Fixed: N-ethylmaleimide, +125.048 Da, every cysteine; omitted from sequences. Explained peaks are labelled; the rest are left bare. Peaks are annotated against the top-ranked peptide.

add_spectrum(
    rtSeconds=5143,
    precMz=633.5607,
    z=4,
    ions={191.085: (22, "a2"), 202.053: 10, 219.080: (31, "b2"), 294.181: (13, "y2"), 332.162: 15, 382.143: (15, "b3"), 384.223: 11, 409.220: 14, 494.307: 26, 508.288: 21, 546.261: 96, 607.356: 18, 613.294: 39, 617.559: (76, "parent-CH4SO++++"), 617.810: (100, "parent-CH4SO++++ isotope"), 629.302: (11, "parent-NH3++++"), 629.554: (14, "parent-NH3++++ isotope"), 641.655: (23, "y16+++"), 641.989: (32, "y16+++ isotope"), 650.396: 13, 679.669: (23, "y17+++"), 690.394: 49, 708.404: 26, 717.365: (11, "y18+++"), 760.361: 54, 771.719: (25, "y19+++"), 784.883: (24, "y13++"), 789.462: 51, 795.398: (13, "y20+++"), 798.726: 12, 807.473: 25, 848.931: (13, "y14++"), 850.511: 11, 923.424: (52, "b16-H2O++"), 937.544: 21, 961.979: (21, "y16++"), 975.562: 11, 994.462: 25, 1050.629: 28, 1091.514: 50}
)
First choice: M(ox)AYINPEKAEEEKEQGNLFFK
Estimated probability: 90%
Modified residues: oxidation on M1
Calculated monoisotopic mass: 2530.2050 Da
Mass error: +3.4 ppm
Bonds covered: 8 of 20
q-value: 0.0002
Species: Drosophila melanogaster
Neutral mass: 2530.214 Da
Residues whose order the peaks leave open: P6-E7, A9-F19, F20-K21

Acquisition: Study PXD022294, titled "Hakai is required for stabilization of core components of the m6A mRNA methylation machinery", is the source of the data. The sample analysed here came from Drosophila melanogaster. Recorded for this sample: strain: S2R+; material: cells; silac mix: Hakai knockdown (heavy) vs lacZ control knockdown (light), forward. Digestion protease: trypsin. Mass spectrometer Q Exactive Plus, fragmentation HCD.